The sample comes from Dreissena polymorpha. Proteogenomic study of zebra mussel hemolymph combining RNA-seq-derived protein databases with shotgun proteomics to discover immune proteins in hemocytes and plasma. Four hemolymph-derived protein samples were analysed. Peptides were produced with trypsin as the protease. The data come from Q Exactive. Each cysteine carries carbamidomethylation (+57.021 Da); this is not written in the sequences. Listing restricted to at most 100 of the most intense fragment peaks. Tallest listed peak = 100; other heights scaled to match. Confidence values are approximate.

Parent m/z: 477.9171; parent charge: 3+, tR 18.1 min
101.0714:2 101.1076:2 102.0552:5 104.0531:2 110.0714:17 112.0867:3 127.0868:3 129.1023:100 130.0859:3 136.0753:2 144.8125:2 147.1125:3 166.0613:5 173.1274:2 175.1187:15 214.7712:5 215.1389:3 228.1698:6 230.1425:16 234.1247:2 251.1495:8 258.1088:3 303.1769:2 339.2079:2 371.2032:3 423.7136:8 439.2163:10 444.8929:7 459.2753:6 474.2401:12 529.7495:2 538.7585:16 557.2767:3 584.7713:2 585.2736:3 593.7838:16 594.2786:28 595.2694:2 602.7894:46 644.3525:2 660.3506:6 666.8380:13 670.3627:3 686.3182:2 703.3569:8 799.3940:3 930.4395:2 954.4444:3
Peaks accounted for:
m/z 175.1187: y1 +R
m/z 303.1769: y2 +Q
m/z 459.2753: y3 +R
m/z 230.1425: y3^2+
m/z 474.2401: y7^2+
m/z 538.7585: y8^2+ +E
m/z 602.7894: y9^2+ +Q
m/z 666.8380: y10^2+ +K
m/z 444.8929: y10^3+
m/z 228.1698: b2 +VK
m/z 557.2767: y4-NH3
m/z 670.3627: y5-NH3
m/z 799.3940: y6-NH3
m/z 930.4395: y7-NH3
m/z 529.7495: y8-H2O^2+
m/z 593.7838: y9-H2O^2+
m/z 594.2786: y9-NH3^2+
m/z 258.1088: internal QE
m/z 101.0714: Imm-Q
m/z 101.1076: Imm-K
m/z 102.0552: Imm-E
m/z 104.0531: Imm-M
m/z 112.0867: Imm-R-NH3
Candidates, best first:
  VKQEMELDRQR 0.99
Modifications: none; Calculated monoisotopic mass: 1430.7300 Da; Bond coverage: 7 of 10; Neutral mass: 1430.729 Da; Residues the ladder does not order: M5-D8